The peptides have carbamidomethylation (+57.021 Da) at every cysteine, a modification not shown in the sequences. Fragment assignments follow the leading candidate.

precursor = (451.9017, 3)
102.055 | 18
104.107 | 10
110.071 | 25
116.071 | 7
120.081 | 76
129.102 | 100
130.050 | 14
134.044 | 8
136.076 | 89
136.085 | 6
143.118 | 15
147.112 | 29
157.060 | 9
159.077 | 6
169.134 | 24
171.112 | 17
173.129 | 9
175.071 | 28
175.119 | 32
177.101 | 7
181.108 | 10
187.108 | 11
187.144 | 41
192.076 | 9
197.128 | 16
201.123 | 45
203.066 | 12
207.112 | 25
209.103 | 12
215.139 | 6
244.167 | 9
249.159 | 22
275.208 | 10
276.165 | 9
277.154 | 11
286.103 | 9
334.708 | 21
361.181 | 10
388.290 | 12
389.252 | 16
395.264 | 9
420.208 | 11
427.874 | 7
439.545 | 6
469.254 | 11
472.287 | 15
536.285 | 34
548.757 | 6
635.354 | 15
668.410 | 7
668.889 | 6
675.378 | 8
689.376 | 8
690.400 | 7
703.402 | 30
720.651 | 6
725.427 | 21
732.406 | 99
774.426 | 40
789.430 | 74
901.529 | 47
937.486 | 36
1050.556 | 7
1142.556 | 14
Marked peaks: 147.11 -> y1; 275.21 -> y2; 388.29 -> y3; 703.40 -> y6; 774.43 -> y7; 937.49 -> y8; 469.25 -> y8²⁺; 203.07 -> b2; 129.10 -> y1-H2O; 286.10 -> b3-H2O; 175.07 -> a2; 102.06 -> immonium E; 136.08 -> immonium Y
Sequence: DSTLYAAEDLKK (99%)
Chemical formula: C59H96N14O22; Theoretical neutral mass: 1352.6824 Da; Bond coverage: 7 of 11; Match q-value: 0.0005; Order not shown by the fragments: D1-S2, T3-L4, A7-D9

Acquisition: This sample is of Arabidopsis thaliana origin. Sample conditions: material: seedlings; time: 14 days; extract: anti-GFP co-immunoprecipitate. The proteins were cleaved with trypsin. Mass spectrometer: Q Exactive. Fragment m/z values are singly charged equivalents where a charge could be assigned, and as recorded otherwise.